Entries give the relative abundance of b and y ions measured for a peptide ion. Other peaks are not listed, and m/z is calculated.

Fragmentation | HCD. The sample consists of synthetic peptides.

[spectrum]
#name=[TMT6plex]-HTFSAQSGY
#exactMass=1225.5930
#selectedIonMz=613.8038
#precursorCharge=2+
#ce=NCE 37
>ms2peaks
182.081 79 [y1]
239.103 39 [y2]
326.135 11 [y3]
351.692 60 [b4 2+]
367.229 65 [b1]
387.211 10 [b5 2+]
451.240 7 [b6 2+]
468.277 59 [b2]
615.345 64 [b3]
702.377 100 [b4]
773.414 85 [b5]
901.473 31 [b6]

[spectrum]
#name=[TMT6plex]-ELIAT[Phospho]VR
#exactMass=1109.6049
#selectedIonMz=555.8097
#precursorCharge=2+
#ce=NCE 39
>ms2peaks
175.119 100 [y1]
274.187 49 [y2]
359.213 41 [b1]
472.297 49 [b2]
585.381 51 [b3]
656.418 19 [b4]

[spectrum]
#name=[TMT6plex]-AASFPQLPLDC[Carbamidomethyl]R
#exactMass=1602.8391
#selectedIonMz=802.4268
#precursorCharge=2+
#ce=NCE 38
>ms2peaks
175.119 8 [y1]
301.207 18 [b1]
335.150 100 [y2]
372.244 16 [b2]
450.177 2 [y3]
459.276 29 [b3]
606.345 34 [b4]
660.313 13 [y5]
773.397 3 [y6]
831.456 21 [b6]
944.540 11 [b7]
998.509 18 [y8]
1145.577 3 [y9]
1232.609 4 [y10]
1269.704 4 [b10]
1303.646 4 [y11]

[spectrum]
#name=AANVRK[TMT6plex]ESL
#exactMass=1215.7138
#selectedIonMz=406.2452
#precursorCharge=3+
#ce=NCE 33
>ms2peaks
132.102 3 [y1]
143.081 8 [b2]
219.134 3 [y2]
431.271 7 [y5 2+]
435.280 1 [b6 2+]
480.806 15 [y6 2+]
499.801 5 [b7 2+]
537.827 100 [y7 2+]
543.317 13 [b8 2+]
573.346 64 [y8 2+]
705.434 3 [y4]

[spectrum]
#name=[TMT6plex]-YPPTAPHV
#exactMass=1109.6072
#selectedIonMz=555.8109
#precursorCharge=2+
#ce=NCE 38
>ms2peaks
255.145 52 [y2]
352.198 58 [y3]
359.698 1 [y7 2+]
393.234 71 [b1]
423.235 4 [y4]
490.286 12 [b2]
497.271 11 [b7 2+]
524.283 1 [y5]
621.336 3 [y6]
688.387 36 [b4]
718.388 20 [y7]
759.424 100 [b5]
856.477 2 [b6]

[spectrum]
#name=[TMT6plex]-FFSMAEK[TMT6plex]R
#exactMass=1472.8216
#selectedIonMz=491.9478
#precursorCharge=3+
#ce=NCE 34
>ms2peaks
175.119 25 [y1]
266.692 100 [y2 2+]
331.213 2 [y3 2+]
366.732 2 [y4 2+]
377.239 8 [b1]
432.252 2 [y5 2+]
475.768 4 [y6 2+]
524.307 7 [b2]
532.377 2 [y2]
549.302 15 [y7 2+]
611.339 18 [b3]
650.362 21 [b7 2+]
742.380 8 [b4]
813.417 5 [b5]
942.459 12 [b6]

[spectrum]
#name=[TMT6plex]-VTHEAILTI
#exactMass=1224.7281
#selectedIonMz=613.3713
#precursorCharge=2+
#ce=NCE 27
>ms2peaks
233.150 12 [y2]
346.234 4 [y3]
348.698 10 [b4 2+]
384.216 74 [b5 2+]
440.758 100 [b6 2+]
497.300 48 [b7 2+]
547.824 25 [b8 2+]
567.345 3 [b3]
696.388 3 [b4]
767.425 8 [b5]
880.509 13 [b6]
993.593 6 [b7]

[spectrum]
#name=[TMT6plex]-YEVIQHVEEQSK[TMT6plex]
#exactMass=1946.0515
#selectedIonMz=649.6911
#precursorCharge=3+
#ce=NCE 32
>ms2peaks
376.276 13 [y1]
393.234 2 [b1]
463.308 31 [y2]
474.764 1 [y6 2+]
500.277 91 [b6 2+]
522.276 10 [b2]
543.293 17 [y7 2+]
549.811 32 [b7 2+]
591.366 29 [y3]
607.322 2 [y8 2+]
614.332 32 [b8 2+]
621.345 34 [b3]
663.864 1 [y9 2+]
678.854 21 [b9 2+]
720.409 37 [y4]
734.429 36 [b4]
742.883 10 [b10 2+]
777.920 2 [y11 2+]
786.399 2 [b11 2+]
849.452 98 [y5]
862.487 100 [b5]
948.520 36 [y6]
999.546 7 [b6]
1085.579 8 [y7]

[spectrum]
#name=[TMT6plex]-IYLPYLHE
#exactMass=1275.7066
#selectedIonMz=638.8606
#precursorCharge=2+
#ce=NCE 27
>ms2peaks
285.119 79 [y2]
343.254 7 [b1]
398.203 13 [y3]
506.318 8 [b2]
561.267 1 [y4]
565.334 36 [b7 2+]
619.402 42 [b3]
658.320 11 [y5]
716.454 3 [b4]
771.404 1 [y6]
879.518 54 [b5]
934.467 3 [y7]
992.602 100 [b6]

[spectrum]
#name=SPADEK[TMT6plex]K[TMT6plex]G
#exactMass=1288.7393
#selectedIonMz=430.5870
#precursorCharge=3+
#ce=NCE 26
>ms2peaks
185.092 10 [b2]
256.129 3 [b3]
395.781 8 [y3 2+]
429.232 3 [b6 2+]
433.297 8 [y2]
460.302 17 [y4 2+]
517.816 55 [y5 2+]
553.335 100 [y6 2+]
601.861 11 [y7 2+]

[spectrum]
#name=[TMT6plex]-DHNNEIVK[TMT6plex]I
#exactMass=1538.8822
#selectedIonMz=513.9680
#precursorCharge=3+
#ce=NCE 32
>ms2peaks
132.102 3 [y1]
298.653 16 [b3 2+]
345.197 5 [b1]
355.675 39 [b4 2+]
420.196 100 [b5 2+]
476.738 18 [b6 2+]
482.256 16 [b2]
489.360 43 [y2]
588.428 63 [y3]
596.299 7 [b3]
701.512 20 [y4]
830.555 4 [y5]
839.385 5 [b5]
944.598 4 [y6]

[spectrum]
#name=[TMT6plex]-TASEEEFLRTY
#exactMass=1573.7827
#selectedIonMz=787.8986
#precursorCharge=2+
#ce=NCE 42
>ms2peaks
182.081 11 [y1]
283.129 11 [y2]
331.218 47 [b1]
402.255 19 [b2]
439.230 9 [y3]
489.287 16 [b3]
552.314 8 [y4]
618.330 40 [b4]
646.838 7 [b9 2+]
697.362 5 [b10 2+]
699.382 27 [y5]
747.372 60 [b5]
828.425 16 [y6]
876.415 100 [b6]
957.468 16 [y7]
1023.483 29 [b7]
1086.510 5 [y8]
1136.567 10 [b8]
1173.542 10 [y9]
1244.579 11 [y10]

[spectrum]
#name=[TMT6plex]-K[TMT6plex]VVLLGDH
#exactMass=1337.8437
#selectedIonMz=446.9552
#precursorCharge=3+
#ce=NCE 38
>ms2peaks
156.077 100 [y1]
271.104 12 [y2]
294.218 16 [b1 2+]
328.125 11 [y3]
343.752 29 [b2 2+]
393.286 69 [b3 2+]
441.209 6 [y4]
449.828 53 [b4 2+]
506.370 16 [b5 2+]
534.881 10 [b6 2+]
554.293 2 [y5]
587.428 4 [b1]
592.394 37 [b7 2+]
686.497 2 [b2]
785.565 3 [b3]
898.649 2 [b4]

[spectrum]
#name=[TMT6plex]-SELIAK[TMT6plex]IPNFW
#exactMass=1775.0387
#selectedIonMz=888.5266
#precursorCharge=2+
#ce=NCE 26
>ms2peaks
317.202 5 [b1]
352.166 4 [y2]
446.245 13 [b2]
550.858 18 [b6 2+]
559.329 18 [b3]
563.261 46 [y4]
607.400 100 [b7 2+]
655.926 3 [b8 2+]
672.413 24 [b4]
676.345 10 [y5]
712.948 32 [b9 2+]
743.450 16 [b5]
786.482 74 [b10 2+]
1033.603 14 [y6]
1100.708 23 [b6]
1104.640 25 [y7]
1213.792 56 [b7]
1217.724 9 [y8]
1330.808 9 [y9]
1459.851 4 [y10]